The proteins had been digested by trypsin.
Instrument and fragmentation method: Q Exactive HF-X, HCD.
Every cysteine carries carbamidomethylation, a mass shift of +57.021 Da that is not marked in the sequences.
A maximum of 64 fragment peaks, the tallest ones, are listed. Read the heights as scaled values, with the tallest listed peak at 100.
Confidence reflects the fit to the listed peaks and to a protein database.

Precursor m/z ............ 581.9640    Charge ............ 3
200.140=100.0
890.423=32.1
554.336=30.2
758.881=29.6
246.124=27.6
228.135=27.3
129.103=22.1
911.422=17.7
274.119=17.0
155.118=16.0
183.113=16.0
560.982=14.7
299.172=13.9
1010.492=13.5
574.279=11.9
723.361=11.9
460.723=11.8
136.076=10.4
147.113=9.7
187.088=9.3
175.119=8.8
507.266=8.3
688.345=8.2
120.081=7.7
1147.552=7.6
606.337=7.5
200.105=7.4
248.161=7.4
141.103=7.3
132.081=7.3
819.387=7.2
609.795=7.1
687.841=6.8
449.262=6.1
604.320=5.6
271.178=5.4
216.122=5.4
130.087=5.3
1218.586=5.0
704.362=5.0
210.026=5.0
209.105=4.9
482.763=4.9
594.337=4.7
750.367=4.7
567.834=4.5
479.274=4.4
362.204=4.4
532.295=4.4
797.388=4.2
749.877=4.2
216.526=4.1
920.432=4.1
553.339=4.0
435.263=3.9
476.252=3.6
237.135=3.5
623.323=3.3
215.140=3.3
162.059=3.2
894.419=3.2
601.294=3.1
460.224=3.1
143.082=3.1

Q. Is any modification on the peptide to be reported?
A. No modifications to list.

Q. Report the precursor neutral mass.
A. Applying (m/z − 1.00728) × 3 yields 1742.870 Da.

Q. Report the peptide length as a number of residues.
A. 17 residues.

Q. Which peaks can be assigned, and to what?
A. 147.113 (y(1)), 248.161 (y(2)), 362.204 (y(3)), 476.252 (y(4)), 911.422 (y(8)), 1010.492 (y(9)), 1147.552 (y(10)), 574.279 (y(10)^2), 1218.586 (y(11)), 609.795 (y(11)^2), 687.841 (y(13)^2), 723.361 (y(14)^2), 758.881 (y(15)^2), 228.135 (b(2)), 299.172 (b(3)), 129.103 (y(1)-H2O), 130.087 (y(1)-NH3), 749.877 (y(15)-H2O^2), 750.367 (y(15)-NH3^2), 200.140 (a(2)), 271.178 (a(3)), 143.082 (int(AA)), 200.105 (int(AAG)), 209.105 (int(AH)), 237.135 (int(HV)), 120.081 (Imm-F), 688.345 (y(13)^2 isotope)

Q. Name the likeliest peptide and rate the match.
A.
  NIAAGVAHVNSSFNNTK 0.99

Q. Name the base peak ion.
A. mz=200.140; ion=a(2); description=the first 2 residues (NI), charge 1+, minus CO